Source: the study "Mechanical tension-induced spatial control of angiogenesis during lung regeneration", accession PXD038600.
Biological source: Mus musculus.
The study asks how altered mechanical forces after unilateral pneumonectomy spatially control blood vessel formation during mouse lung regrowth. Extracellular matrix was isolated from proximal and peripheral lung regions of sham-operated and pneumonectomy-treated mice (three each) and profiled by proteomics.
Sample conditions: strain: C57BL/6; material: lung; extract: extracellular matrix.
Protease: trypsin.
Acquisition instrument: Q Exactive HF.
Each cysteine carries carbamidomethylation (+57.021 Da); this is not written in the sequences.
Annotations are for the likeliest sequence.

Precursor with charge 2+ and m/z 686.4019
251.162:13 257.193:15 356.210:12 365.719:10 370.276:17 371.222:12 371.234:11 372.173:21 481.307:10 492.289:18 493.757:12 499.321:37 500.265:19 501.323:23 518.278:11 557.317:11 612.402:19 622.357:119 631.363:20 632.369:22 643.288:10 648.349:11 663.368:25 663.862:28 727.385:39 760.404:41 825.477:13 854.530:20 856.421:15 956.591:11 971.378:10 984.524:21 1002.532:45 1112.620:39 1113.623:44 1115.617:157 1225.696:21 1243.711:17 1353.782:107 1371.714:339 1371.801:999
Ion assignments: 257.193: b(2); 370.276: b(3); 371.222: b(6)(2+); 372.173: internal ELE; 481.307: b(4)-H2O; 492.289: b(8)(2+); 499.321: b(4); 500.265: y(4)-H2O; 518.278: y(4); 612.402: b(5); 622.357: y(10)(2+); 631.363: y(5); 760.404: y(6); 854.530: b(7); 984.524: y(8)-H2O; 1002.532: y(8); 1112.620: b(9); 1113.623: b(9) 13C; 1115.617: y(9); 1225.696: b(10); 1243.711: y(10); 1371.801: parent
Top candidate: KKLELELEELK
Confidence in the match: 99%
Precursor mass error: -9.3 ppm | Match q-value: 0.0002 | Neutral mass: 1370.789 Da | Order taken from the database: none